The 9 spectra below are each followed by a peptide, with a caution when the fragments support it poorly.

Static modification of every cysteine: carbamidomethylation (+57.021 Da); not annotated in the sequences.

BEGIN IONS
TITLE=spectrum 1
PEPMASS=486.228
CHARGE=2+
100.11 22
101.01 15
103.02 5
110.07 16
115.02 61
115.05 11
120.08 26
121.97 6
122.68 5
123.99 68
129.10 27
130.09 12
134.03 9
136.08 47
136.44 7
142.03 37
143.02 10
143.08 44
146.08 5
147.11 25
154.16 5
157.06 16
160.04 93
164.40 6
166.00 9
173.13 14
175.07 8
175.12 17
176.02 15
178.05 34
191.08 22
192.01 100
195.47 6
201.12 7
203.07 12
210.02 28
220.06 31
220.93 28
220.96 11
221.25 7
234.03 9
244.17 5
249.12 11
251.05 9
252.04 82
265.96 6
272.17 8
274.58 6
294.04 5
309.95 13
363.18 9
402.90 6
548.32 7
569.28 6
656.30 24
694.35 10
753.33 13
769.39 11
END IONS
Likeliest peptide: SDISGSMFK
Estimated probability: 75%
Other contenders: something unlisted (25%)
Measured neutral mass: 970.441 Da
What each peak is: y1-H2O+ (129.10); F immonium (120.08); y1+ (147.11); y6+ (656.30); y1-NH3+ (130.09); b2+ (203.07); y7+ (769.39); a2+ (175.07); y5+ (569.28)

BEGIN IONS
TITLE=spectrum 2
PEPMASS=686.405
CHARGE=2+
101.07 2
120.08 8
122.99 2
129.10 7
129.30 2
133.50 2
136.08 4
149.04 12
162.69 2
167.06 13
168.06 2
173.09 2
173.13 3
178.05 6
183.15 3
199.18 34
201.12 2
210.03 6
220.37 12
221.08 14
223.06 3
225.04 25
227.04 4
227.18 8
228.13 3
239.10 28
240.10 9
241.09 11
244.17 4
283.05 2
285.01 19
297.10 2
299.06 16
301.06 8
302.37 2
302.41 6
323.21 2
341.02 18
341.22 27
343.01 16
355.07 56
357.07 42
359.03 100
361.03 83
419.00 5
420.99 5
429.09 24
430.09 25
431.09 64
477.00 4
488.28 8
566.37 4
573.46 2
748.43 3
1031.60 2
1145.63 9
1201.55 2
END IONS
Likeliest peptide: unassigned
Measured neutral mass: 1370.795 Da

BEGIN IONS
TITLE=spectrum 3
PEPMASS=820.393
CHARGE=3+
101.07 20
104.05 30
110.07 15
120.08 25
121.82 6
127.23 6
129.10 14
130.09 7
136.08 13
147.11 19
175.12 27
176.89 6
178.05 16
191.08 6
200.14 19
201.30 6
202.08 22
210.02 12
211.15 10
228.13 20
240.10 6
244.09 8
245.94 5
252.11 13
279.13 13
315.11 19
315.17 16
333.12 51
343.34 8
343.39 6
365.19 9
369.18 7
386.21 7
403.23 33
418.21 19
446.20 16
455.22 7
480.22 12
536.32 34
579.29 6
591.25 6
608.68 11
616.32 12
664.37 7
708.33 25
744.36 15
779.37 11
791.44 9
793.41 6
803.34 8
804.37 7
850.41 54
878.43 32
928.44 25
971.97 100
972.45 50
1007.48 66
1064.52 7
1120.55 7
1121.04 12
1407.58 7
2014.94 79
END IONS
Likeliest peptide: none found
Measured neutral mass: 2458.157 Da

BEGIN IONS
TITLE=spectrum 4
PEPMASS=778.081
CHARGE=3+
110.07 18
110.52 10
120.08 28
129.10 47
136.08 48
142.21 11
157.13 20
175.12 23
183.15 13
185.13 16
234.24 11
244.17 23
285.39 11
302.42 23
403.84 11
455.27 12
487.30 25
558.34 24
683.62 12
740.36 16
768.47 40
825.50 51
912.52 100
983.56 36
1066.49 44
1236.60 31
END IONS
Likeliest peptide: GREFLENYGVAIASGPLAGLAAR
Estimated probability: 90%
Modifications: none; Molecular formula: C104H166N30O31; Monoisotopic mass: 2331.2335 Da; Share of listed intensity explained: 69%; Bonds covered: 9 of 22; Measured neutral mass: 2331.221 Da
What each peak is: y10+ (912.52); y9+ (825.50); Y immonium (136.08); b9+ (1066.49); y8+ (768.47); y11+ (983.56); b11+ (1236.60); F immonium (120.08); y5+ (487.30); y6+ (558.34); y1+ (175.12); AI-CO internal (157.13); AI internal (185.13)

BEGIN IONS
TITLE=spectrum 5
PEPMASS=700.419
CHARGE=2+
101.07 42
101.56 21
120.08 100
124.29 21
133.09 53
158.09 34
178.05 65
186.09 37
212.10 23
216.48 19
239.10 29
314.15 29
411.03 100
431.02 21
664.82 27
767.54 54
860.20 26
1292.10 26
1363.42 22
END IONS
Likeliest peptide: NAQTFAPLLALLK
Estimated probability: 65%
Other contenders: something unlisted (35%)
Measured neutral mass: 1398.823 Da
What each peak is: F immonium (120.08); y7+ (767.54); Q immonium (101.07); b2+ (186.09); a2+ (158.09); b3+ (314.15)

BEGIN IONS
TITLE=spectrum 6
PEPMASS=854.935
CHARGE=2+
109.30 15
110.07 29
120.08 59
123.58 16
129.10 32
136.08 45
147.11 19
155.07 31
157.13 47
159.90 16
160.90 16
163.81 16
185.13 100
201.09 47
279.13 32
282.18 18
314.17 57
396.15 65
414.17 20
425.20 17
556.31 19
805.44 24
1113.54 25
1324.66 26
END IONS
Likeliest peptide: LAEAPSFGMPALVYDK
Estimated probability: 90%
Modifications: none; Molecular formula: C79H121N17O23S; Monoisotopic mass: 1707.8542 Da; Share of listed intensity explained: 62%; Bonds covered: 6 of 15; Measured neutral mass: 1707.855 Da
What each peak is: b2+ (185.13); F immonium (120.08); b3+ (314.17); AE internal (201.09); a2+ (157.13); Y immonium (136.08); y1-H2O+ (129.10); y12+ (1324.66); y7+ (805.44); y1+ (147.11); PAL internal (282.18); y3+ (425.20)

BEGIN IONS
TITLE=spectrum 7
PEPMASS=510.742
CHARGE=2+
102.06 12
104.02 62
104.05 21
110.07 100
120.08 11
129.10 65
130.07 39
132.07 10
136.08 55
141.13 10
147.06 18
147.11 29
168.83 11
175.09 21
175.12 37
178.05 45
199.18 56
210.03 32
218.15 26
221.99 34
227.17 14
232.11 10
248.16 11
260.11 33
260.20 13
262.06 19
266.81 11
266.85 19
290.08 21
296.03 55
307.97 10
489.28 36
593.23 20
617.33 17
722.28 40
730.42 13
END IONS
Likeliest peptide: not identified
Measured neutral mass: 1019.469 Da

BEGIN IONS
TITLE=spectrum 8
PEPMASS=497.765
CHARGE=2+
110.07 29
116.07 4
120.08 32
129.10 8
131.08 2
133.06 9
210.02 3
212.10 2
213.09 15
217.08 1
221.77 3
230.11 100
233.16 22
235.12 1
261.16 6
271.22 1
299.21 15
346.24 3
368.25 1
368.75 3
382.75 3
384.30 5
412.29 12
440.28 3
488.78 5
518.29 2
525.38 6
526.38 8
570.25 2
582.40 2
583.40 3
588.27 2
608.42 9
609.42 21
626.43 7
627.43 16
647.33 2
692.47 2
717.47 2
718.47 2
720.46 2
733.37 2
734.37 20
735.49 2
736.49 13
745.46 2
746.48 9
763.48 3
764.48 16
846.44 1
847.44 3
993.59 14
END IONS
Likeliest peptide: FLSEGDKAK
Estimated probability: 85%
Other contenders: something unlisted (15%)
Modifications: none; Molecular formula: C44H71N11O15; Monoisotopic mass: 993.5131 Da; Share of listed intensity explained: 22%; Bonds covered: 5 of 8; Measured neutral mass: 993.515 Da
What each peak is: F immonium (120.08); a2+ (233.16); y7+ (734.37); y1-H2O+ (129.10); b2+ (261.16); y3+ (346.24); y8+ (847.44); y6+ (647.33); y5+ (518.29)

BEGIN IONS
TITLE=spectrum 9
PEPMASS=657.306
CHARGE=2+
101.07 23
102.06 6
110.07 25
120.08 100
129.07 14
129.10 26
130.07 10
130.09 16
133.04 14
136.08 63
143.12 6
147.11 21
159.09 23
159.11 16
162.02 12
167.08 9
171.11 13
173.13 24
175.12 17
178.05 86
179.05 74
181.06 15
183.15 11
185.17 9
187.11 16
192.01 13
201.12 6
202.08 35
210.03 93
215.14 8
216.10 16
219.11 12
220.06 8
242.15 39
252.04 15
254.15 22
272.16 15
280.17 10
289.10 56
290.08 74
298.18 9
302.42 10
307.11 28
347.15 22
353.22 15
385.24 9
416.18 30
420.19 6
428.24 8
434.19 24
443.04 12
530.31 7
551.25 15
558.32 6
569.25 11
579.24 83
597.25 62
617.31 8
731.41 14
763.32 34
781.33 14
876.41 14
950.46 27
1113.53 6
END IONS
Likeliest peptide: not identified
Measured neutral mass: 1312.597 Da

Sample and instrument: Proteins were digested with trypsin. MS used: Orbitrap Fusion. Where isotope peaks gave a fragment's charge, it was converted to its singly charged m/z.